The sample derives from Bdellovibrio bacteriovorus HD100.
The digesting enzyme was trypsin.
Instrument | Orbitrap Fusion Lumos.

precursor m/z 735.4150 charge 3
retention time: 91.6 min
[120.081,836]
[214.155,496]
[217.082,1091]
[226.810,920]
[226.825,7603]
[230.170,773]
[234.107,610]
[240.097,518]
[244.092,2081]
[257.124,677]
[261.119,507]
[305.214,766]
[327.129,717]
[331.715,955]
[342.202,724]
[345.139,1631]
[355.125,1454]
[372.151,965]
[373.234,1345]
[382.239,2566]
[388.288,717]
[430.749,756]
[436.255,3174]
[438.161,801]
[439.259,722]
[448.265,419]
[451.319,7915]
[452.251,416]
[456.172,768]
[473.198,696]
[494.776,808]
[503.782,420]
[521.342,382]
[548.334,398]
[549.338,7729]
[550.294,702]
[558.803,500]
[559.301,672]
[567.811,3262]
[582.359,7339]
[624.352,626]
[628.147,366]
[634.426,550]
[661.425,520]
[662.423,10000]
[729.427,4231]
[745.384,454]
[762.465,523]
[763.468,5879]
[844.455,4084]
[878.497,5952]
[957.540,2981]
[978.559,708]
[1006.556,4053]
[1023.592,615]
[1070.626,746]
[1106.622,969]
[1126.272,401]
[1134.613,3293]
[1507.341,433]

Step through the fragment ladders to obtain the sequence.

The precursor's neutral mass is 2203.223 Da, given m/z 735.4150 and charge 3+.

y ladder as read from the C-terminus, with water plus a proton (19.018) as the base:
y1 451.319: +432.301 = K(+304.21)
y2 582.359: +131.040 = M
y3 729.427: +147.068 = F
y4 844.455: +115.028 = D
y5 957.540: +113.085 = L/I
y6 1070.626: +113.086 = L/I
Mass difference, last y ion to MH+: 1133.60 = a gap that this step does not resolve

Take a proton (1.007) as the start and read the b series from the N-terminus:
b1 436.255: +435.248 = M with the terminal +304.21
b2 549.338: +113.083 = L/I
b3 662.423: +113.085 = L/I
b4 763.468: +101.045 = T
b5 878.497: +115.029 = D
b6 1006.556: +128.059 = Q
b7 1134.613: +128.057 = Q

Match = (+304.21)-MILTDQQILDFMK(+304.21), mass (calc.) = 2203.224 Da. Telling L from I takes more than these masses.

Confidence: confident
Fragment matches: 120.081 [imm F] | 217.082 [int TD] | 244.092 [int DQ] | 257.124 [int QQ] | 305.214 [tag ion] | 327.129 [int TDQ-H2O] | 342.202 [int ILD] | 345.139 [int TDQ] | 372.151 [int DQQ] | 436.255 [b1] | 451.319 [y1] | 473.198 [int TDQQ] | 521.342 [a2] | 549.338 [b2] | 582.359 [y2] | 634.426 [a3] | 662.423 [b3] | 729.427 [y3] | 763.468 [b4] | 844.455 [y4] | 878.497 [b5] | 957.540 [y5] | 978.559 [a6] | 1006.556 [b6] | 1070.626 [y6] | 1106.622 [a7] | 1134.613 [b7]